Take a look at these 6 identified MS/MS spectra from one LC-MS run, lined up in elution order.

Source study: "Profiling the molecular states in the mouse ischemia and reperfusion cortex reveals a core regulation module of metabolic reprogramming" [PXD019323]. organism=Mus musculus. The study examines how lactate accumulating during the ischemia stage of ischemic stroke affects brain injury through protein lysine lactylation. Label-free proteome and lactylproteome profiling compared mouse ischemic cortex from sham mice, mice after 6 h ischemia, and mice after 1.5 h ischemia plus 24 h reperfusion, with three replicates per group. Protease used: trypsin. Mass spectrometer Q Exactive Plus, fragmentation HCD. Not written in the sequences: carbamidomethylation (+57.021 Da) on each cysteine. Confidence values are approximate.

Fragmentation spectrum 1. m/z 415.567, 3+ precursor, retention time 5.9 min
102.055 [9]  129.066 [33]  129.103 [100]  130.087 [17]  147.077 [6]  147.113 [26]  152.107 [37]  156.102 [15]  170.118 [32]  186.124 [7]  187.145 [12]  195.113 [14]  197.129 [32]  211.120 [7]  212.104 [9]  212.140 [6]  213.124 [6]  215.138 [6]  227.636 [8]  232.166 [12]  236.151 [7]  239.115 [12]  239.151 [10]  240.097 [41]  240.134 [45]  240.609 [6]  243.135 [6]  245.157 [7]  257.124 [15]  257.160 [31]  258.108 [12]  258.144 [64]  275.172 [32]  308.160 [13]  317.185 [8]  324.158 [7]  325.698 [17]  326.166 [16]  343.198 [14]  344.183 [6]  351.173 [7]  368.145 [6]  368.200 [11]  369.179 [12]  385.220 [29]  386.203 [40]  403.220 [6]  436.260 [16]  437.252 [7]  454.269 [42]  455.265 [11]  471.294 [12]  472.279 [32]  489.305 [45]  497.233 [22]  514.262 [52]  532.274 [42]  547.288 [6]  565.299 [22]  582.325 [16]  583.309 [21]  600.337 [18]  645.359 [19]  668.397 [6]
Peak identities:
m/z 147.113: y(1)+ +K
m/z 275.172: y(2)+ +Q
m/z 532.274: y(4)+ +EQ
m/z 645.359: y(5)+ +I
m/z 344.183: b(2)+ +K[hydroxyisobutyryl]E
m/z 472.279: b(3)+ +K
m/z 600.337: b(4)+ +Q
m/z 129.103: y(1)-H2O+
m/z 130.087: y(1)-NH3+
m/z 257.160: y(2)-H2O+
m/z 258.144: y(2)-NH3+
m/z 385.220: y(3)-H2O+
m/z 386.203: y(3)-NH3+
m/z 514.262: y(4)-H2O+
m/z 454.269: b(3)-H2O+
m/z 227.636: b(3)-H2O++
m/z 582.325: b(4)-H2O+
m/z 583.309: b(4)-NH3+
m/z 187.145: a(1)+
m/z 102.055: E immonium
Putative peptide: K[hydroxyisobutyryl]EKQIEQQK, fairly confident, 90%

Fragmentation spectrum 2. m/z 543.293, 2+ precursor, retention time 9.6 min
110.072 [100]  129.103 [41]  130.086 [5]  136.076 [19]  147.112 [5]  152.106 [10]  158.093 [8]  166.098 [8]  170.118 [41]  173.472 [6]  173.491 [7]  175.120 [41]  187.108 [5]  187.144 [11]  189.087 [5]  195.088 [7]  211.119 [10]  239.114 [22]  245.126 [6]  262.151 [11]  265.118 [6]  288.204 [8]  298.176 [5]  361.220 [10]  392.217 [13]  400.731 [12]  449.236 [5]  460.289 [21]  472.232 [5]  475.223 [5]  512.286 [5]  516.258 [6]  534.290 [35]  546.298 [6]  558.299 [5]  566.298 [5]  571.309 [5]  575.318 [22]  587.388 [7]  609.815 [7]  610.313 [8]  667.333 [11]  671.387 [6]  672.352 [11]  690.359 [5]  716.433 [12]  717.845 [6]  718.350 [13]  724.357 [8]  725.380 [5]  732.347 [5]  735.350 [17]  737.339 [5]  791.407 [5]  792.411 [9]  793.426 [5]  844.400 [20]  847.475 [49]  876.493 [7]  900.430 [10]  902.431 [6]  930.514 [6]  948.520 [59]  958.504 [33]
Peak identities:
m/z 175.120: y(1)+ +R
m/z 587.388: y(4)+ +K[hydroxyisobutyryl]VV
m/z 716.433: y(5)+ +E
m/z 847.475: y(6)+ +M
m/z 948.520: y(7)+ +T
m/z 239.114: b(2)+ +HT
m/z 158.093: y(1)-NH3+
m/z 930.514: y(7)-H2O+
m/z 211.119: a(2)+
m/z 534.290: p-H2O++
m/z 475.223: internal MEK[hydroxyisobutyryl]
m/z 110.072: H immonium
Putative peptide: HTMEK[hydroxyisobutyryl]VVR, fairly confident, 90%

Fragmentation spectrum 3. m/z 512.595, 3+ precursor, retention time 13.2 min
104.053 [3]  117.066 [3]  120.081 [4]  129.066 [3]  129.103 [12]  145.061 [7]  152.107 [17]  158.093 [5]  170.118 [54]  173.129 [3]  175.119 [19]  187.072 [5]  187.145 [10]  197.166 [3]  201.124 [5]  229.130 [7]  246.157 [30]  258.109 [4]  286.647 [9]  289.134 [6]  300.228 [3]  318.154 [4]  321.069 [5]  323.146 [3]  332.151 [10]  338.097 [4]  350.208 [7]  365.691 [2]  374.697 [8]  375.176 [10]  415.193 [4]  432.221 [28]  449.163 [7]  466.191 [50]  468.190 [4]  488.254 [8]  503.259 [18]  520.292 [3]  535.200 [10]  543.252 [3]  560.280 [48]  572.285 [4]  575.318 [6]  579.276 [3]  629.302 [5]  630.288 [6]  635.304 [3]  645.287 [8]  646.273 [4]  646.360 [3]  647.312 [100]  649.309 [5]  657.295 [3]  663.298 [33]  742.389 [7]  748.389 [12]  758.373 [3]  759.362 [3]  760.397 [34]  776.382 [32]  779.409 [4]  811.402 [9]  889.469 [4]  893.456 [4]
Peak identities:
m/z 175.119: y(1)+ +R
m/z 246.157: y(2)+ +A
m/z 432.221: y(4)+ +GE
m/z 503.259: y(5)+ +A
m/z 560.280: y(6)+ +G
m/z 647.312: y(7)+ +S
m/z 760.397: y(8)+ +L
m/z 289.134: b(2)+ +KC
m/z 449.163: b(3)+ +C
m/z 663.298: b(4)+ +K[hydroxyisobutyryl]
m/z 332.151: b(4)++
m/z 776.382: b(5)+ +I
m/z 889.469: b(6)+ +L
m/z 158.093: y(1)-NH3+
m/z 229.130: y(2)-NH3+
m/z 415.193: y(4)-NH3+
m/z 543.252: y(6)-NH3+
m/z 629.302: y(7)-H2O+
m/z 630.288: y(7)-NH3+
m/z 742.389: y(8)-H2O+
m/z 645.287: b(4)-H2O+
m/z 646.273: b(4)-NH3+
m/z 323.146: b(4)-H2O++
m/z 758.373: b(5)-H2O+
m/z 759.362: b(5)-NH3+
m/z 572.285: b(10)-H2O++
m/z 635.304: a(4)+
m/z 748.389: a(5)+
m/z 117.066: internal SG-CO
m/z 129.066: internal GA
m/z 145.061: internal SG
m/z 173.129: internal LS-CO
m/z 187.072: internal GE
m/z 201.124: internal LS
m/z 258.109: internal AGE
m/z 321.069: internal CC
m/z 488.254: internal CK[hydroxyisobutyryl]I
m/z 535.200: internal CCK[hydroxyisobutyryl]
Putative peptide: KCCK[hydroxyisobutyryl]ILSGAGEAR, fairly confident, 90%

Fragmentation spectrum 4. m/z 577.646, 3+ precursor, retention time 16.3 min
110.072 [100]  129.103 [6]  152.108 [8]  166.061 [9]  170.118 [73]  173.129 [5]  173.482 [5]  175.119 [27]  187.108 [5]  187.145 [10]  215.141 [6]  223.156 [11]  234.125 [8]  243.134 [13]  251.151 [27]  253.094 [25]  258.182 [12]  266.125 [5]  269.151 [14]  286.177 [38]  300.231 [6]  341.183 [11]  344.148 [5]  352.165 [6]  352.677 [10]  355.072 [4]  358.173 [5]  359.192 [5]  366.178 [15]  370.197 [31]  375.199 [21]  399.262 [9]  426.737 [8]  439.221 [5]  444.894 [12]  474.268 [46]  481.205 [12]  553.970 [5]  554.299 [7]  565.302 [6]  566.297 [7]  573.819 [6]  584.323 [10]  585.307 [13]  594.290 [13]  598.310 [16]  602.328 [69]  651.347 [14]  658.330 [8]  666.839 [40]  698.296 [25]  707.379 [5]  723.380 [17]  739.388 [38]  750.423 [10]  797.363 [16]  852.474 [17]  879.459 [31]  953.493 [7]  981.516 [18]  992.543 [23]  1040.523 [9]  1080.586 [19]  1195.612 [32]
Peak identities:
m/z 175.119: y(1)+ +R
m/z 375.199: y(3)+ +AE
m/z 474.268: y(4)+ +V
m/z 602.328: y(5)+ +Q
m/z 739.388: y(6)+ +H
m/z 370.197: y(6)++
m/z 852.474: y(7)+ +L
m/z 426.737: y(7)++
m/z 981.516: y(8)+ +E
m/z 1080.586: y(9)+ +V
m/z 1195.612: y(10)+ +D
m/z 598.310: y(10)++
m/z 666.839: y(11)++ +H
m/z 444.894: y(11)+++
m/z 723.380: y(12)++ +L
m/z 553.970: y(13)+++ +K[hydroxyisobutyryl]
m/z 286.177: b(2)+ +AK[hydroxyisobutyryl]
m/z 399.262: b(3)+ +L
m/z 651.347: b(5)+ +HD
m/z 750.423: b(6)+ +V
m/z 879.459: b(7)+ +E
m/z 992.543: b(8)+ +L
m/z 565.302: b(9)++ +H
m/z 358.173: y(3)-NH3+
m/z 584.323: y(5)-H2O+
m/z 658.330: y(11)-NH3++
m/z 269.151: b(2)-NH3+
m/z 258.182: a(2)+
m/z 215.141: internal EL-CO
m/z 223.156: internal LH-CO
m/z 243.134: internal EL
m/z 251.151: internal LH
m/z 253.094: internal HD
m/z 266.125: internal HQ
m/z 344.148: internal DVE
m/z 352.165: internal HDV
m/z 366.178: internal LHD
m/z 481.205: internal HDVE
m/z 110.072: H immonium
m/z 554.299: y(13)+++ M+1
Putative peptide: AK[hydroxyisobutyryl]LHDVELHQVAER, fairly confident, 90%

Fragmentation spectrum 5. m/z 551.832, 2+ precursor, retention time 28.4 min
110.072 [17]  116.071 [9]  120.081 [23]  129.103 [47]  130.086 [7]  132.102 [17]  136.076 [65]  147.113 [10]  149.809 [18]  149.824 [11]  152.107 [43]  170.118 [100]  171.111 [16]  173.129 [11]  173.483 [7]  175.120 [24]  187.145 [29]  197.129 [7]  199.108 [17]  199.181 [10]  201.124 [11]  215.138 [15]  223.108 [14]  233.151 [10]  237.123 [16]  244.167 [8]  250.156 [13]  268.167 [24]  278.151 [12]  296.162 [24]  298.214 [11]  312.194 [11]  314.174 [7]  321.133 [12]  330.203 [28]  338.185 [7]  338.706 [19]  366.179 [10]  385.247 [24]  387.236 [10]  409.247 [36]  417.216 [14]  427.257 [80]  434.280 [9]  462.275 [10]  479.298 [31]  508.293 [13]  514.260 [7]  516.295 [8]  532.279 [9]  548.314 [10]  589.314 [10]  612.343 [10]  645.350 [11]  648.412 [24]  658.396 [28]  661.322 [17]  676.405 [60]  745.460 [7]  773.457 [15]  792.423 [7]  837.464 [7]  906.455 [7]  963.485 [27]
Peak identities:
m/z 132.102: y(1)+ +L
m/z 233.151: y(2)+ +T
m/z 330.203: y(3)+ +P
m/z 427.257: y(4)+ +P
m/z 462.275: b(4)+
m/z 676.405: b(5)+ +K[hydroxyisobutyryl]
m/z 338.706: b(5)++
m/z 773.457: b(6)+ +P
m/z 387.236: b(6)++
m/z 215.138: y(2)-H2O+
m/z 312.194: y(3)-H2O+
m/z 409.247: y(4)-H2O+
m/z 658.396: b(5)-H2O+
m/z 434.280: a(4)+
m/z 648.412: a(5)+
m/z 745.460: a(6)+
m/z 278.151: internal PPT-H2O
m/z 296.162: internal PPT
m/z 385.247: internal GLK[hydroxyisobutyryl]
m/z 136.076: Y immonium
Putative peptide: KYGLK[hydroxyisobutyryl]PPTL, fairly confident, 90%

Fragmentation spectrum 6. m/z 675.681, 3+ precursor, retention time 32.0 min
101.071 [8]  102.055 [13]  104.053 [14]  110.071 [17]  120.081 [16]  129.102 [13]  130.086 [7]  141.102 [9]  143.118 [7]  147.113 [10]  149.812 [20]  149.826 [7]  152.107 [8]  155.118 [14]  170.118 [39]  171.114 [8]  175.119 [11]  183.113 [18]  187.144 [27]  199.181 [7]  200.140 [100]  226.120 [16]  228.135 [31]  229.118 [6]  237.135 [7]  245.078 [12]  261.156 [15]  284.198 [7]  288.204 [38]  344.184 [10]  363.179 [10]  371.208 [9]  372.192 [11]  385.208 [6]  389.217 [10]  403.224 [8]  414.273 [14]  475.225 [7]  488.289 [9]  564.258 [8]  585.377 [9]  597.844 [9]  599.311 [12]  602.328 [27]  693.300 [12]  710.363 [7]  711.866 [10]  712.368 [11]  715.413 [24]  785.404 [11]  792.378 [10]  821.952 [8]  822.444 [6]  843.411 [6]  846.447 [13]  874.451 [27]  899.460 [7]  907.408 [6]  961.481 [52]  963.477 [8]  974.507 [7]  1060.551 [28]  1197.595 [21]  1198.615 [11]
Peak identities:
m/z 175.119: y(1)+ +R
m/z 288.204: y(2)+ +I
m/z 403.224: y(3)+ +D
m/z 874.451: y(6)+ +PCK[hydroxyisobutyryl]
m/z 961.481: y(7)+ +S
m/z 1060.551: y(8)+ +V
m/z 1197.595: y(9)+ +H
m/z 599.311: y(9)++
m/z 711.866: y(11)++ +PQ
m/z 785.404: y(12)++ +F
m/z 899.460: y(14)++ +LD
m/z 228.135: b(2)+ +NI
m/z 200.140: a(2)+
m/z 226.120: internal PQ
m/z 229.118: internal LD
m/z 237.135: internal HV
m/z 363.179: internal PQH
m/z 101.071: Q immonium
m/z 110.071: H immonium
m/z 120.081: F immonium
m/z 712.368: y(11)++ M+1
Putative peptide: NILDFPQHVSPCK[hydroxyisobutyryl]DIR, fairly confident, 85%; else something else, doubtful, 15%